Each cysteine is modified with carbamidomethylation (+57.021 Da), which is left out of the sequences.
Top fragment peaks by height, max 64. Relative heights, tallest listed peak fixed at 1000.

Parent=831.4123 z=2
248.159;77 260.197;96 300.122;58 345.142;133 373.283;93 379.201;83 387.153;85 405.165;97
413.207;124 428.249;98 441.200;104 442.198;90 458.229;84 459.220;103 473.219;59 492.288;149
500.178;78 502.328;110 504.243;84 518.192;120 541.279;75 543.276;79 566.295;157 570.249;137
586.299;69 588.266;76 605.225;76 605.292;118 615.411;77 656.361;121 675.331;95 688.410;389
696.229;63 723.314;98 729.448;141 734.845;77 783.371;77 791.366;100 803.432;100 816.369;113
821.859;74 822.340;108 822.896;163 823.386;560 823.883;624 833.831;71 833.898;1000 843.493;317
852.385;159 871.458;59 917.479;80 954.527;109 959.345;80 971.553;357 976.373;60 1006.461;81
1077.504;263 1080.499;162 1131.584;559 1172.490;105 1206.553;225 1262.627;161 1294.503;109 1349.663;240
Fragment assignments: 504.243 = y4, 605.292 = y5 +T, 791.366 = y6 +W, 1006.461 = y8 +SQ, 428.249 = b4, 543.276 = b5 +D, 656.361 = b6 +I, 871.458 = b8 +SQ, 588.266 = y5-NH3, 822.896 = parent-NH3++
Putative peptide: KLADDISQWTNQDK
Estimated probability: 90%
Formula: C71H112N20O26; Precursor error: +2.6 ppm; Matched intensity: 10%; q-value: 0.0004; Precursor neutral mass: 1660.810 Da; Residues the ladder does not order: K1-D4, S7-Q8, N11-K14
Another precursor seems to contribute: QTDIECNDPVLMTK, charge 2, m/z 832.39; its peaks: 248.159 = y2, 345.142 = b3, 379.201 = y3, 458.229 = b4, 492.288 = y4, 688.410 = y6, 803.432 = y7, 917.479 = y8, 976.373 = b8, 1077.504 = y9, 1172.490 = b10, 1206.553 = y10

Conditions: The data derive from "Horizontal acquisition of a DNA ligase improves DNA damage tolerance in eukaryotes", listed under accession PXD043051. The sample was sourced from Adineta vaga. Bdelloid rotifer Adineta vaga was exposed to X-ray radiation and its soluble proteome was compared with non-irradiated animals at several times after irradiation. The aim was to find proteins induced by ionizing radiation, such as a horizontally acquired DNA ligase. Sample conditions: material: whole animal soluble protein extract. Proteins were digested with trypsin. What were the spectra measured on? timsTOF Pro.